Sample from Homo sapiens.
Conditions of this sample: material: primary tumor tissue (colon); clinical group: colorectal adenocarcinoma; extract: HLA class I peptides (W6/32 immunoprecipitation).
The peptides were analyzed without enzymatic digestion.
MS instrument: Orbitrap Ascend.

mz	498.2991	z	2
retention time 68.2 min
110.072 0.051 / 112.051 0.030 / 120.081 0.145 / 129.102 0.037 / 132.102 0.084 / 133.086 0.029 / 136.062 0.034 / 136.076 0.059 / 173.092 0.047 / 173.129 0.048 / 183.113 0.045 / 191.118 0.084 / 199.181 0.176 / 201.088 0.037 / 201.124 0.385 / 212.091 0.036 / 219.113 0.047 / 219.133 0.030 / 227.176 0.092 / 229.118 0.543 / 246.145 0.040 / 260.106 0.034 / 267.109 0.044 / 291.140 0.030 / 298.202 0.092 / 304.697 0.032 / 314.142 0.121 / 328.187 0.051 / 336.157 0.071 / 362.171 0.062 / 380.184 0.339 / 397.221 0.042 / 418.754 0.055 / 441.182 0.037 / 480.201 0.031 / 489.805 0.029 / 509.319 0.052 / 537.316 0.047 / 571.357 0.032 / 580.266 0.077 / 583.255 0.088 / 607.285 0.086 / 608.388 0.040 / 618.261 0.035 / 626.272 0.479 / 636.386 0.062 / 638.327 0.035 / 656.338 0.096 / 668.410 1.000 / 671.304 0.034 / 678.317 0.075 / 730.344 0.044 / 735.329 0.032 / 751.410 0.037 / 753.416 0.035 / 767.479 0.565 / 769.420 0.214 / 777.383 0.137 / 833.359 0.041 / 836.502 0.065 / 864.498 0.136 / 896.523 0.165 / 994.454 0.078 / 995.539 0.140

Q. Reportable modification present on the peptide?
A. No reportable modification.

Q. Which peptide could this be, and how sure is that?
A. VEVPRSPVL - high, 99%

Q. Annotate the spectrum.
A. 132.102 is y1, 201.124 is a2, 229.118 is b2, 328.187 is b3, 537.316 is internal PRSPV, 571.357 is y5, 668.410 is y6, 767.479 is y7, 836.502 is a8, 864.498 is b8, 896.523 is y8